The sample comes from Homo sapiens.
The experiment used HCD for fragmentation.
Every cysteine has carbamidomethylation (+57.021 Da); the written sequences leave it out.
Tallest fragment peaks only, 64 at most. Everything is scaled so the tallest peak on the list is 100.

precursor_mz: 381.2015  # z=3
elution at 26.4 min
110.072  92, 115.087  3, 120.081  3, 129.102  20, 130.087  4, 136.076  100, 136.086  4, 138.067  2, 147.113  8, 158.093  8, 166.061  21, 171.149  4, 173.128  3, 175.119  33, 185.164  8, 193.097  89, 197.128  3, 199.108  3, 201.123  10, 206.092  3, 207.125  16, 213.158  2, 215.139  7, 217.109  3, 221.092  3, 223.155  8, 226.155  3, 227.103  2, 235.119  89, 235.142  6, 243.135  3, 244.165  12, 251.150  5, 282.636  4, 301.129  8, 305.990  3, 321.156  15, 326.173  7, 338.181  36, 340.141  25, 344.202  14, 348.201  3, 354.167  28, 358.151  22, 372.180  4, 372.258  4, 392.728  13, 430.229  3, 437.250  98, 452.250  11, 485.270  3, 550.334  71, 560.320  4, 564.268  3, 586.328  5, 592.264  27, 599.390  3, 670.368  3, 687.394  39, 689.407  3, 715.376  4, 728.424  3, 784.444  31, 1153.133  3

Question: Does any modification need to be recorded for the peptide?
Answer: Negative.

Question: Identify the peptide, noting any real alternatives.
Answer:
1. GYHPHIVYR (0.99)

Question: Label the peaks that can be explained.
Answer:
136.076: Imm-Y
437.250: y3
110.072: Imm-H
235.119: int(HP)
193.097: a2
550.334: y4
687.394: y5
338.181: y2
175.119: y1
784.444: y6
592.264: b5
340.141: b3-H2O
358.151: b3
207.125: int(HP-CO)
321.156: y2-NH3
344.202: y5²⁺
392.728: y6²⁺
301.129: int(YH)
158.093: y1-NH3
185.164: int(IV-CO)
223.155: int(HI-CO)
251.150: int(HI)
372.180: int(HPH)
221.092: b2
348.201: int(PHI)
564.268: a5
670.368: y5-NH3
213.158: int(IV)

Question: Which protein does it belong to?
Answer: A disintegrin and metalloproteinase with thrombospondin motifs 12 (ADAMTS12, P58397), residues 188 to 196.

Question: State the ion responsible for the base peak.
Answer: Assignment for m/z 136.076: Imm-Y, i.e. the immonium ion of tyrosine.

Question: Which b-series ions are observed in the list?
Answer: b2, b3 and b5.